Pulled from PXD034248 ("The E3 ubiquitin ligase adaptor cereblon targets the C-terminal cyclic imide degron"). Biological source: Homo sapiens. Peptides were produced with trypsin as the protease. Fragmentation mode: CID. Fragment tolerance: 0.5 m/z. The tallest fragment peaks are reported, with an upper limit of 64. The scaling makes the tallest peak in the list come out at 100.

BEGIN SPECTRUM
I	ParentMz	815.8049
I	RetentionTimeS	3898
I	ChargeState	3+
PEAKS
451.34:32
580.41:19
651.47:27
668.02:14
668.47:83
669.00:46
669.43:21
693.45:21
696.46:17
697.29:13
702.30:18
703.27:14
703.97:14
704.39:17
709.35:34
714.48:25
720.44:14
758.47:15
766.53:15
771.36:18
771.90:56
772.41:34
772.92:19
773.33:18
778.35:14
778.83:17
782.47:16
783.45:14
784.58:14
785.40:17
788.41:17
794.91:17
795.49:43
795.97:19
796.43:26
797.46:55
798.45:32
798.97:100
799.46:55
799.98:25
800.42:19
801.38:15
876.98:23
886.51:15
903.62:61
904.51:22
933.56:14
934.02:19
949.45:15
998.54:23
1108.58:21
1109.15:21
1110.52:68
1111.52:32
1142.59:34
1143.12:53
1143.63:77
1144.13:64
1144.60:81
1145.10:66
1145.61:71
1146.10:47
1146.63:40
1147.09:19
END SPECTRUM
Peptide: LK[TMTpro]EC[Carbamidomethyl]C[Carbamidomethyl]DK[TMTpro]PLLEK[TMTpro]
Certainty: 55%
Close rivals: none found
What each peak is:
451.34 → y1
580.41 → y2
668.47 → y6++
693.45 → y3
771.90 → b7++
778.35 → y11+++
876.98 → b9++ or y9-H2O++
903.62 → y5
904.51 → y5 isotope
934.02 → b10++
998.54 → b11++
1110.52 → b6
1111.52 → b6 isotope